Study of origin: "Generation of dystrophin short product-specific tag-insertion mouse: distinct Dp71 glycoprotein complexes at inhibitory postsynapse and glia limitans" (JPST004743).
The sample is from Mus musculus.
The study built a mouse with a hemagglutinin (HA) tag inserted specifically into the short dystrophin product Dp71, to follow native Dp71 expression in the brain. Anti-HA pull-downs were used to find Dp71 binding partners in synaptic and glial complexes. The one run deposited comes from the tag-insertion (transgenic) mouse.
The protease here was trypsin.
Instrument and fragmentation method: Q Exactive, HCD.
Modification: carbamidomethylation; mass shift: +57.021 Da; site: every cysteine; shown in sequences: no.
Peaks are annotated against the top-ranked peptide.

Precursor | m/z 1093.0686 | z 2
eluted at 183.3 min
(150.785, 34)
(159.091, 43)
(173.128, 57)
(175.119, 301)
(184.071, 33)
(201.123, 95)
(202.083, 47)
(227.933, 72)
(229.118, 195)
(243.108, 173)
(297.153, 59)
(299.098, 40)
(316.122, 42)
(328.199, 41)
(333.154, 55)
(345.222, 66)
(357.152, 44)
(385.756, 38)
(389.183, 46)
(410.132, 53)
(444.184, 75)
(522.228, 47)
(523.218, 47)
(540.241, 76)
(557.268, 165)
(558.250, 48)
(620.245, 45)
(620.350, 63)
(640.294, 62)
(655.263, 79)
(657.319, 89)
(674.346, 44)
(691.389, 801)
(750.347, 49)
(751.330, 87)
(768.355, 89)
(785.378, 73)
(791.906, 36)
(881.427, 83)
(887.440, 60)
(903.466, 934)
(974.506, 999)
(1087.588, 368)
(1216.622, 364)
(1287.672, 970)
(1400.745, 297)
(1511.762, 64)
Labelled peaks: y1+ +R (175.119), y3+ +GL (345.222), y5+ +FQ (620.350), y6+ +A (691.389), y8+ +PD (903.466), y9+ +A (974.506), y10+ +I (1087.588), y11+ +E (1216.622), y12+ +A (1287.672), y13+ +I (1400.745), b2+ +ID (229.118), b6+ (657.319), b7+ +Q (785.378), y3-NH3+ (328.199), y14-NH3+ (1511.762), b6-NH3+ (640.294), b7-NH3+ (768.355), b8-NH3+ (881.427), a2+ (201.123), SN-H2O internal (184.071), SN internal (202.083), NQ internal (243.108), SNN internal (316.122), FQG internal (333.154), NNQ internal (357.152), SNNQ internal (444.184)
What it could be: {"IDLSNNQIAEIAPDAFQGLR": "high"}
Modifications: none; Matched intensity: 84%